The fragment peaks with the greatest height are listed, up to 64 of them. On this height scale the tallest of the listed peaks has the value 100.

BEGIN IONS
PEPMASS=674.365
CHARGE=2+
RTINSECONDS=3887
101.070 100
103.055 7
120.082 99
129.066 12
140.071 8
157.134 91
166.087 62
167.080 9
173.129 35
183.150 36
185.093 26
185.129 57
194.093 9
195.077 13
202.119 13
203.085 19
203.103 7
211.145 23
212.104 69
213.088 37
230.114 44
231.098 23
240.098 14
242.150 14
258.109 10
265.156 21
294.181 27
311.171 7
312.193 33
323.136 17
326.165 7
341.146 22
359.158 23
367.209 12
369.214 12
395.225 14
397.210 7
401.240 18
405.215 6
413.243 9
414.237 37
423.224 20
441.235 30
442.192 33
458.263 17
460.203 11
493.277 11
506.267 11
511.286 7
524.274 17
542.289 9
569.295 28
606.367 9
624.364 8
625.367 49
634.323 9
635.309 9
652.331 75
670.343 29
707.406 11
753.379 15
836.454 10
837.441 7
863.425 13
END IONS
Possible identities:
1. ALQTPITEQTVF (very high, 99%)
Molecular formula: C61H98N14O20
Peak labels:
  166.09 y1+
  265.16 y2+
  837.44 y7+
  185.13 b2+
  414.24 b4+
  511.29 b5+
  624.36 b6+
  397.21 b4-NH3+
  493.28 b5-H2O+
  606.37 b6-H2O+
  707.41 b7-H2O+
  836.45 b8-H2O+
  157.13 a2+
  294.18 int TPI-H2O
  312.19 int TPI
  341.15 int TEQ-H2O
  359.16 int TEQ
  413.24 int TPIT
  441.24 int PITE
  460.20 int TEQT
  569.30 int PITEQ
  670.34 int PITEQT
  101.07 imm. Q
  120.08 imm. F

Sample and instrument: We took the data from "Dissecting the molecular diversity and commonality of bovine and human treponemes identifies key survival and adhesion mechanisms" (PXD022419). The sample: organism: Treponema sp. T19; material: cell pellet. For digestion, trypsin was used. Spectrometer: Q Exactive.